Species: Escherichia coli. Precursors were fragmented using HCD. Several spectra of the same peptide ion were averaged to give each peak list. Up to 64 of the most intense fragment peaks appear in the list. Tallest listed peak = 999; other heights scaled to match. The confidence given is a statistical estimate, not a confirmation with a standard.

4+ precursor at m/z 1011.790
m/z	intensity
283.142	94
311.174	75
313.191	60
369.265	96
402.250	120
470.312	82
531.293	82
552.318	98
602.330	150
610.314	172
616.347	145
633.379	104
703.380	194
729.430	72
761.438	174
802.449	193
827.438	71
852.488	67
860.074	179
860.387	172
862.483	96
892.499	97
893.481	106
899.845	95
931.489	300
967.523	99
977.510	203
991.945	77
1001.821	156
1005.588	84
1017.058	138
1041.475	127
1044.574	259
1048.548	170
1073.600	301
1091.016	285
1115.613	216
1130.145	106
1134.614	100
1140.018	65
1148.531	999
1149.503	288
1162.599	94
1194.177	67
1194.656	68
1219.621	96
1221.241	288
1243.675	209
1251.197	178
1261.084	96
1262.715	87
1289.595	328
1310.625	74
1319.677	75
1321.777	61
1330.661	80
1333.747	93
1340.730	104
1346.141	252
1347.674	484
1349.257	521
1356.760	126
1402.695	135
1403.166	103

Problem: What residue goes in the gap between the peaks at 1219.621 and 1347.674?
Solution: The distance between the peaks is 128.053, which fits the residue mass of glutamine (Q), 128.059.

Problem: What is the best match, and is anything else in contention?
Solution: RLVTYQTDANGQPVNQILVEAATDIAKELYLGAVVDR
Match probability: 99%

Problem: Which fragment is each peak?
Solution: 1349.26 = y25++, 1347.67 = b12, 1073.60 = y20++, 977.51 = b8, 1251.20 = y23++, 761.44 = b6, 610.31 = b11++, 1048.55 = b9, 602.33 = y17+++, 616.35 = y6, 1017.06 = y19++, 1130.15 = y21++, 633.38 = b5, 1340.73 = y25-NH3++, 1134.61 = y10, 967.52 = y18++, 552.32 = internal PVNQI, 892.50 = y8, 862.48 = b7, 369.27 = b3, 1219.62 = b11, 899.85 = y25+++, 1162.60 = b10, 283.14 = internal GQP, 1333.75 = y12, 1262.72 = y11, 1005.59 = y9, 470.31 = b4, 1330.66 = b12-NH3, 311.17 = internal PVN, 1319.68 = a12, 729.43 = y7, 1194.18 = y22++

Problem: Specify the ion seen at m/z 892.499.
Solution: That peak, m/z 892.499, is y8: the last 8 residues (YLGAVVDR), charge 1+.